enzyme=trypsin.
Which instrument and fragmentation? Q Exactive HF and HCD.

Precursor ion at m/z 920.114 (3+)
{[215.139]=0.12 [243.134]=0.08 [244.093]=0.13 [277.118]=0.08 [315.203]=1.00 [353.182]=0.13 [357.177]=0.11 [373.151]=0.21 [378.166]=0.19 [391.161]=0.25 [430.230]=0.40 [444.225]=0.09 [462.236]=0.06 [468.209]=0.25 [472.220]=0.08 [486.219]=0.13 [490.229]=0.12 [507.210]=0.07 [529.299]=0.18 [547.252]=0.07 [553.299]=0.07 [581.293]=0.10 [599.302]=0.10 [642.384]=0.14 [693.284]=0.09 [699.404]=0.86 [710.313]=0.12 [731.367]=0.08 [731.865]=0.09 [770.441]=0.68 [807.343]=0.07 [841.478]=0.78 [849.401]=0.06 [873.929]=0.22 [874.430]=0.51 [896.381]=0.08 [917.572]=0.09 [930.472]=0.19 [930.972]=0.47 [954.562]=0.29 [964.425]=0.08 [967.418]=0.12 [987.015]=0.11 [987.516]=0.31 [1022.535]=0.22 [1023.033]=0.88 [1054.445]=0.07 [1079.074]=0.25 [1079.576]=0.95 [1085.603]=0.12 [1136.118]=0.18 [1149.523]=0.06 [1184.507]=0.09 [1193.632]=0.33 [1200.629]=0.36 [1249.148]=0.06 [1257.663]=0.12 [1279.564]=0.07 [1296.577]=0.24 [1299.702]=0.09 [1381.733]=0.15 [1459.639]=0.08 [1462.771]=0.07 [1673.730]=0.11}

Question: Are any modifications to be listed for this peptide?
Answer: Yes. Modification(s): deamidation on N7.

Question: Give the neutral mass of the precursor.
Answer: 2757.320 Da, calculated as (m/z − 1.00728) × 3.

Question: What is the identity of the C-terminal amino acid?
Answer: Lysine (K).

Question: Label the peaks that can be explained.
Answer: 315.203: y(3) | 430.230: y(4) | 529.299: y(5) | 642.384: y(6) | 699.404: y(7) | 770.441: y(8) | 841.478: y(9) | 954.562: y(10) | 1085.603: y(11) | 1200.629: y(12) | 1299.702: y(13) | 1462.771: y(14) | 277.118: b(2) | 391.161: b(3) | 490.229: b(4) | 547.252: b(5) | 710.313: b(6) | 896.381: b(8) | 967.418: b(9) | 1054.445: b(10) | 1296.577: b(12) | 1459.639: b(13) | 1673.730: b(15) | 373.151: b(3)-18 | 472.220: b(4)-18 | 693.284: b(6)-17 | 1149.523: b(11)-18 | 462.236: a(4) | 215.139: internal LE-28 | 243.134: internal LE | 378.166: internal YVD | 507.210: internal EYVD

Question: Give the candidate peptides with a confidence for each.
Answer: EFNVGYN[+0.9840]AASLEYVDMLAAGIVDPAK
Estimated probability: 0.95
Close rivals: none in contention

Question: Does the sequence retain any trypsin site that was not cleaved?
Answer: No missed cleavages.

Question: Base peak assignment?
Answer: The ion observed at m/z 315.203 is y(3). It represents the last 3 residues (PAK), charge 1+.